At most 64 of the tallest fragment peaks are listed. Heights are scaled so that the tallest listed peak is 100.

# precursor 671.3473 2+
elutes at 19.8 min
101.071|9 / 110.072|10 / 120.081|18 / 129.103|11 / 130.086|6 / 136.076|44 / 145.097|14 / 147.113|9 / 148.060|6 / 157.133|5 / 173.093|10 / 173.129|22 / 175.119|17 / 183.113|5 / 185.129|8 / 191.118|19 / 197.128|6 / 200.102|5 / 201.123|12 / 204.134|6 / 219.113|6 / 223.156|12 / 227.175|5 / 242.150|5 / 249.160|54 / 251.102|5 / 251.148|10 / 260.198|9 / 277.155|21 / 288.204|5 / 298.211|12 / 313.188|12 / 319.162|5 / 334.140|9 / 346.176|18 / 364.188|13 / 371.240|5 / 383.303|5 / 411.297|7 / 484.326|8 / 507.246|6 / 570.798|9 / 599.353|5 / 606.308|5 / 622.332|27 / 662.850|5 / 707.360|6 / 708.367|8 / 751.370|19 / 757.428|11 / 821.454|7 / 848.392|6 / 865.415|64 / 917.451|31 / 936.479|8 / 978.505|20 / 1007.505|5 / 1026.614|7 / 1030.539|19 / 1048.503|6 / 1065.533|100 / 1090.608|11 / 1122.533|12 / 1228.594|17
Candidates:
1) IYSINEGNYIR - fairly confident
Modified residues: none
Chemical formula: C60H92N16O19
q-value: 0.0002
Organism: Vibrio cholerae
Residues whose order the peaks leave open: G7-Y9
Fragment ions: y1 = 175.119; y2 = 288.204; y5 = 622.332; y6 = 751.370; y7 = 865.415; y8 = 978.505; y9 = 1065.533; y10 = 1228.594; b2 = 277.155; b3 = 364.188; y7-NH3 = 848.392; y9-NH3 = 1048.503; b3-H2O = 346.176; a2 = 249.160; internal SI-CO = 173.129; internal SI-H2O = 183.113; internal SI = 201.123; internal YS = 251.102; imm Y = 136.076

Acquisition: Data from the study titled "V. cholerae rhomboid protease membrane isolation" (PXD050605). Sample: Vibrio cholerae O1 biovar El Tor str. N16961. Sample details: strain: N16961; material: membrane fraction; fraction: gel band 10. For digestion, trypsin was used. The data come from Orbitrap Fusion Lumos.